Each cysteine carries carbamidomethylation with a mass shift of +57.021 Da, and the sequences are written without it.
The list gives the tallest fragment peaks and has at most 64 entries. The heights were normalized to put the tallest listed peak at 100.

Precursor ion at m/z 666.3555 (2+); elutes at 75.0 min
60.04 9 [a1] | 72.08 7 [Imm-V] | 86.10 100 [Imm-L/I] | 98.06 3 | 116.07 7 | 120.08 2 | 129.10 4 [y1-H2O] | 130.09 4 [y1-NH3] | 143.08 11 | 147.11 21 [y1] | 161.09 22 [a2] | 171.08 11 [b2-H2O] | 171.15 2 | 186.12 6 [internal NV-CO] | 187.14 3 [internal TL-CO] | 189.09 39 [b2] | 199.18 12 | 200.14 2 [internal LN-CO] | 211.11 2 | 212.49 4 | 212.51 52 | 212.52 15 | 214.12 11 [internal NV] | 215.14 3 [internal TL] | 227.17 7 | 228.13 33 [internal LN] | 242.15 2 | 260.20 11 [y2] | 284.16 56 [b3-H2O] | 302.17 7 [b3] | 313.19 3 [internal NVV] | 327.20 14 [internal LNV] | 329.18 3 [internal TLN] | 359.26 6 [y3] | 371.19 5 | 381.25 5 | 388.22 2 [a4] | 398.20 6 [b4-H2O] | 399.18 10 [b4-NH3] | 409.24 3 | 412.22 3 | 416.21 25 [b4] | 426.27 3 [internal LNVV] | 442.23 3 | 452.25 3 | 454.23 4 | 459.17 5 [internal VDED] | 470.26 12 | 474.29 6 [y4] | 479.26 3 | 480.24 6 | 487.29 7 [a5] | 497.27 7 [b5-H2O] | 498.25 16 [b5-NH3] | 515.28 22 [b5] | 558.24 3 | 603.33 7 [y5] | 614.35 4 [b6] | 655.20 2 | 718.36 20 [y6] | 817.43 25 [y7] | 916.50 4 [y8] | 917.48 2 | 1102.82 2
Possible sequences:
1. STLNVVDEDVIK - 0.99
Elemental formula: C57H98N14O22
Share of listed intensity explained: 76%
Protein match: Transketolase (CNAG_03040, J9VM30)
Neutral mass: 1330.696 Da
Residues the ladder does not order: S1-T2

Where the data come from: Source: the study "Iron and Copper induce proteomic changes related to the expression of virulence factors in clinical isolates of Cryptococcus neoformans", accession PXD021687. Origin (species): Cryptococcus neoformans VNI. Digestion: trypsin. The mass spectrometer used for acquisition was Q Exactive HF.